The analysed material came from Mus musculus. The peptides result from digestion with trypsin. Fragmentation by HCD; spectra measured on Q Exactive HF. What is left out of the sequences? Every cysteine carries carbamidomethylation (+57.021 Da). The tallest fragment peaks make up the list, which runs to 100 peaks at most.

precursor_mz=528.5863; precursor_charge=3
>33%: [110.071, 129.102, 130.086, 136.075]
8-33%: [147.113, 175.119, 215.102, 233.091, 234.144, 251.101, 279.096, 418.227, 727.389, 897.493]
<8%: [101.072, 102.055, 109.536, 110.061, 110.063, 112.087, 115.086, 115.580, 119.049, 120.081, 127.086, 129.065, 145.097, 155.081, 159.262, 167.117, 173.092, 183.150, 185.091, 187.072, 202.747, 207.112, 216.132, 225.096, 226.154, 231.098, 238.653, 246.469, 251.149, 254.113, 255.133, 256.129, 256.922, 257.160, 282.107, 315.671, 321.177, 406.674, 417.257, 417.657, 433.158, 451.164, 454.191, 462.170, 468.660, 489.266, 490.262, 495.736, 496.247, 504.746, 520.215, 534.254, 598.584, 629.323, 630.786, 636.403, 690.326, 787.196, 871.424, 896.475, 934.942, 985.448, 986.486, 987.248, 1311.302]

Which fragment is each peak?
147.11 (y1); 234.14 (y2); 321.18 (y3); 418.23 (y4); 489.27 (y5); 871.42 (y9); 504.75 (y10^2+); 279.10 (b2); 129.10 (y1-H2O); 130.09 (y1-NH3); 216.13 (y2-H2O); 495.74 (y10-H2O^2+); 251.10 (a2); 185.09 (internal SP); 225.10 (internal HS); 251.15 (internal LH); 256.13 (internal APS); 110.07 (H immonium); 136.08 (Y immonium)

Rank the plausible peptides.
YDSPLHSASHAPSSK (99%)

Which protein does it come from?
Actin-binding LIM protein 1 (Ablim1, Q8K4G5), residues 721 to 735.

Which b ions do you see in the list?
b2.